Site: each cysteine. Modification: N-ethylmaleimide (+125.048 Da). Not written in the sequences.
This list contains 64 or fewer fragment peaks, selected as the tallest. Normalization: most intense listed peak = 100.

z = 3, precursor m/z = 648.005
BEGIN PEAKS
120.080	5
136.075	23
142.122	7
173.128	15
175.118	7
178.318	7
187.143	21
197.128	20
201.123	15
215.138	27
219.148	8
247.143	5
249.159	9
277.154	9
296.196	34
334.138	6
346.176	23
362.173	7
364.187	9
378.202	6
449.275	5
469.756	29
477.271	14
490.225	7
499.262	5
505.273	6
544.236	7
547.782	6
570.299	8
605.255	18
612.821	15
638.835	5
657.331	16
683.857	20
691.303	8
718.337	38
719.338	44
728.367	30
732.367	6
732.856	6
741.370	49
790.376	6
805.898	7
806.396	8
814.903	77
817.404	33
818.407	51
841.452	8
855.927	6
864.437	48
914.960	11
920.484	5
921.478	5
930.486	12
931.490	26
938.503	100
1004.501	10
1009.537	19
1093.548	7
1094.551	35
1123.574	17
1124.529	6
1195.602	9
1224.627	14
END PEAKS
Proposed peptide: LTVFDAATNAPIASATNHK
Confidence in the match: almost certain, 99%
Other candidates: none in contention
Molecular formula: C85H136N24O28 | Calculated mass: 1940.9956 Da | Bonds covered: 14 of 18 | Species: Rhodotorula toruloides | Residues whose order the peaks leave open: T16-K19
Fragment matches: imm(F) at 120.080 | int TV-CO at 173.128 | a2 at 187.143 | b2-H2O at 197.128 | int TV at 201.123 | b2 at 215.138 | int VF-CO at 219.148 | int VF at 247.143 | b3-H2O at 296.196 | int FDA at 334.138 | int VFD at 362.173 | y9 2+ at 469.756 | y4 at 499.262 | y10 2+ at 505.273 | y5 at 570.299 | y12 2+ at 612.821 | y6 at 657.331 | y14 2+ at 683.857 | y7 at 728.367 | y15-H2O 2+ at 732.367 | y15-NH3 2+ at 732.856 | y15 2+ at 741.370 | y16-H2O 2+ at 805.898 | y16-NH3 2+ at 806.396 | y16 2+ at 814.903 | y8 at 841.452 | y17-NH3 2+ at 855.927 | y17 2+ at 864.437 | y18 2+ at 914.960 | y9-H2O at 920.484 | y9-NH3 at 921.478 | y9 at 938.503 | b10 at 1004.501 | y10 at 1009.537 | y11 at 1123.574 | y12 at 1224.627

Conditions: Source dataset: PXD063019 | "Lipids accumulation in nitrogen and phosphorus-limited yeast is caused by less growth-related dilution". Species in the dataset: Yarrowia lipolytica and Rhodotorula toruloides. Recorded for this sample: strain: IFO0880; material: cells; method: label-free data-dependent acquisition, Orbitrap Fusion Lumos. Protease for the digest: trypsin. Fragmentation mode: HCD.